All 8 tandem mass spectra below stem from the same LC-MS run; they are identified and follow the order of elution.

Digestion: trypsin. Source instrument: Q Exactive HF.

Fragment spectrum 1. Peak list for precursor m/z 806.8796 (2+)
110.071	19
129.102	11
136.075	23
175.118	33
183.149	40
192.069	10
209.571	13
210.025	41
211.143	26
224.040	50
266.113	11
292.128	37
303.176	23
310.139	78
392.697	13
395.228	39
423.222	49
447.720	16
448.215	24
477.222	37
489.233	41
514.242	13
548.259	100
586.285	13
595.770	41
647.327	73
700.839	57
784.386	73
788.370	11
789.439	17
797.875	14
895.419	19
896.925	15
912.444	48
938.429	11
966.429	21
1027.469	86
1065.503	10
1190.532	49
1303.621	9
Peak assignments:
175.118: y1 +R
303.176: y3 +GA
477.222: y4 +C[+71.0371]
548.259: y5 +A
647.327: y6 +V
784.386: y7 +H
392.697: y7++
912.444: y8 +Q
1027.469: y9 +D
514.242: y9++
1190.532: y10 +Y
595.770: y10++
1303.621: y11 +L
700.839: y12++ +P
310.139: b3 +[-17.0265]-QTP
423.222: b4 +L
586.285: b5 +Y
966.429: b8 +DQH
1065.503: b9 +V
895.419: y8-NH3
448.215: y8-NH3++
292.128: b3-H2O
395.228: a4
938.429: a8
797.875: precursor-H2O++
183.149: int PL-CO
211.143: int PL
489.233: int PLYD
110.071: immonium H
136.075: immonium Y
Proposed peptides:
#1 [-17.0265]-QTPLYDQHVAC[+71.0371]GAR (confidence 0.90)

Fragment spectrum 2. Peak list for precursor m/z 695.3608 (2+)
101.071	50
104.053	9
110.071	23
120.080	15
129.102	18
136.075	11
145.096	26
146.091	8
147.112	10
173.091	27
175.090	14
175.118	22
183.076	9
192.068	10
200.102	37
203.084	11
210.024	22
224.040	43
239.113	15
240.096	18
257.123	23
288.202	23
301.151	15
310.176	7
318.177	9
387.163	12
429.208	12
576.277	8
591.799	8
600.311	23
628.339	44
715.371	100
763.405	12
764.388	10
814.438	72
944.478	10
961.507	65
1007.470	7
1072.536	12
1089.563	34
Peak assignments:
175.118: y1 +R
288.202: y2 +I
628.339: y5 +PNE
715.371: y6 +S
814.438: y7 +V
961.507: y8 +F
1089.563: y9 +Q
173.091: b2 +TA
301.151: b3 +Q
429.208: b4 +Q
576.277: b5 +F
944.478: y8-NH3
1072.536: y9-NH3
600.311: y10-H2O++
145.096: a2
200.102: int AQ
257.123: int QQ
101.071: immonium Q
120.080: immonium F
Proposed peptides:
#1 TAQQFVSPNEIR (confidence 0.99)
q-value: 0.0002

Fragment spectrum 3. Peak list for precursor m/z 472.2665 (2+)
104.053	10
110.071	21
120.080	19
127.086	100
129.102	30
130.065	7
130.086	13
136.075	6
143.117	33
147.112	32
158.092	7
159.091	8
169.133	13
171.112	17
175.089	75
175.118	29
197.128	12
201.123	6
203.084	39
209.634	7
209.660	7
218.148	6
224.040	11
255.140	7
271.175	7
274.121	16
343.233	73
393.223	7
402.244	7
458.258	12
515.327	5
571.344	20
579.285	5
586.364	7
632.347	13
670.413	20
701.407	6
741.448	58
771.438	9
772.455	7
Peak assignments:
147.112: y1 +K
343.233: y3 +PV
458.258: y4 +D
571.344: y5 +L
670.413: y6 +V
741.448: y7 +A
203.084: b2 +AM
274.121: b3 +A
129.102: y1-H2O
130.086: y1-NH3
175.089: a2
143.117: int AV-CO
169.133: int PV-CO
171.112: int AV
197.128: int PV
104.053: immonium M
Proposed peptides:
#1 AMAVLDPVK (confidence 0.99)
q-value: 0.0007

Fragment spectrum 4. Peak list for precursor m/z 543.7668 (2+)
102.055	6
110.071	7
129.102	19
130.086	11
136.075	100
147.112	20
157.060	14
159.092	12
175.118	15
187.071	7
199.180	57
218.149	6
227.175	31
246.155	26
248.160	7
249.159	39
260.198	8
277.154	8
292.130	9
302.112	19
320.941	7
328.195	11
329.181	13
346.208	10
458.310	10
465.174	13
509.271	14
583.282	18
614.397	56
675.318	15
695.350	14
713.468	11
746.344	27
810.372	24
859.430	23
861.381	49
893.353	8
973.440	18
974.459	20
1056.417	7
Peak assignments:
147.112: y1 +K
218.149: y2 +A
346.208: y3 +Q
509.271: y4 +Y
695.350: y5 +W
810.372: y6 +D
973.440: y7 +Y
277.154: b2 +IY
129.102: y1-H2O
130.086: y1-NH3
328.195: y3-H2O
329.181: y3-NH3
249.159: a2
465.174: int YDW
136.075: immonium Y
159.092: immonium W
Proposed peptides:
#1 IYDWYQAK (confidence 0.99)
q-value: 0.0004

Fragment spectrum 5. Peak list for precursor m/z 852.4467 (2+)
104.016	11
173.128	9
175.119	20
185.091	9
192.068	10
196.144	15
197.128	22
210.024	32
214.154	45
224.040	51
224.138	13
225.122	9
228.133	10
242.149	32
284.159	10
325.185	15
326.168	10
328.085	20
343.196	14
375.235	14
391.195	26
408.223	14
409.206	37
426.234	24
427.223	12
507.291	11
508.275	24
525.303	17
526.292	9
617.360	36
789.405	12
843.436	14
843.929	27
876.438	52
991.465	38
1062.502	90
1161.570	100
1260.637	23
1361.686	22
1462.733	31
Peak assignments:
175.119: y1 +R
375.235: y3 +SI
617.360: y5 +IE
789.405: y7 +GD
876.438: y8 +S
991.465: y9 +D
1062.502: y10 +A
1161.570: y11 +V
1260.637: y12 +V
1361.686: y13 +T
1462.733: y14 +T
242.149: b2 +QL
343.196: b3 +T
224.138: b2-H2O
225.122: b2-NH3
325.185: b3-H2O
326.168: b3-NH3
426.234: b4-H2O
525.303: b5-H2O
214.154: a2
843.436: precursor-H2O++
843.929: precursor-NH3++
Proposed peptides:
#1 QLTTVVADSGDIESIR (confidence 0.99)
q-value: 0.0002

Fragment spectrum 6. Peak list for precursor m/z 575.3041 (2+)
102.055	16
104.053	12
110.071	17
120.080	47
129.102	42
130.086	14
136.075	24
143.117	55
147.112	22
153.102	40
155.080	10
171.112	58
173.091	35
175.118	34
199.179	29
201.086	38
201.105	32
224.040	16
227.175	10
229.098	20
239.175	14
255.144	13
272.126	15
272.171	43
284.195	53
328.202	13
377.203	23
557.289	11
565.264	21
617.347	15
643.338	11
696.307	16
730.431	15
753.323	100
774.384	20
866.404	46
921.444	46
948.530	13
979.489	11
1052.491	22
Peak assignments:
147.112: y1 +K
377.203: y3 +TE
565.264: y5 +GM
696.307: y6 +M
753.323: y7 +G
866.404: y8 +I
979.489: y9 +L
171.112: b2 +GL
284.195: b3 +L
129.102: y1-H2O
130.086: y1-NH3
153.102: b2-H2O
143.117: a2
199.179: int LL-CO
227.175: int LL
102.055: immonium E
104.053: immonium M
Proposed peptides:
#1 GLLIGMGMTEK (confidence 0.99)
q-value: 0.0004

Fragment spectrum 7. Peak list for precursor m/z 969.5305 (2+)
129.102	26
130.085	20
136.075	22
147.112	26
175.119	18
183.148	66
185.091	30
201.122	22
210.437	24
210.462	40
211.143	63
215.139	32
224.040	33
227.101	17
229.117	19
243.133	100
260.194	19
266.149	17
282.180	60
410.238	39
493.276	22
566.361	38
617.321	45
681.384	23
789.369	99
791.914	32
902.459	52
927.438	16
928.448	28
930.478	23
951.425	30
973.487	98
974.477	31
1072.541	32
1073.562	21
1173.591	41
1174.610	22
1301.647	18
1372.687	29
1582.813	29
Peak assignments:
147.112: y1 +K
260.194: y2 +L
617.321: y6
789.369: y8 +GD
902.459: y9 +I
973.487: y10 +A
1072.541: y11 +V
1173.591: y12 +T
1301.647: y13 +Q
1372.687: y14 +A
1582.813: y16 +PL
791.914: y16++
243.133: b2 +LE
566.361: b5 +IPL
129.102: y1-H2O
130.085: y1-NH3
215.139: a2
183.148: int IP-CO
201.122: int TV
211.143: int IP
229.117: int DL
282.180: int PLA
410.238: int PLAQ
Proposed peptides:
#1 LEIPLAQTVAIGDGANDLK (confidence 0.99)
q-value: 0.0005

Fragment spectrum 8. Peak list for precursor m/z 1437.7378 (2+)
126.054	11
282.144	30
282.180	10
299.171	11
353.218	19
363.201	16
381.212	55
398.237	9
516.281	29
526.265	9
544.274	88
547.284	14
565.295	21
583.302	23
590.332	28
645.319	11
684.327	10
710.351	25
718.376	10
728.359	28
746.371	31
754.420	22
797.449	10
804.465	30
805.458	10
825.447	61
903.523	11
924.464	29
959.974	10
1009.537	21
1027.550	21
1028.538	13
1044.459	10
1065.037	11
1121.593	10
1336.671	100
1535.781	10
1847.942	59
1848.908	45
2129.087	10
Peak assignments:
590.332: y5
804.465: y7 +TL
903.523: y8 +V
1121.593: y10 +SM
1336.671: y12 +TN
1535.781: y14 +AQ
1847.942: y18
924.464: y18++
959.974: y19++ +A
2129.087: y21 +PL
1065.037: y21++
583.302: b6
746.371: b7 +Y
1027.550: b10 +PLA
516.281: y4-NH3
282.144: b3-H2O
565.295: b6-H2O
728.359: b7-H2O
1009.537: b10-H2O
282.180: int PLA
381.212: int PPSV
544.274: int PPSVY
Proposed peptides:
#1 TTPPSVYPLAPGSAAQTNSMVTLGC[+71.0371]LVK (confidence 0.90)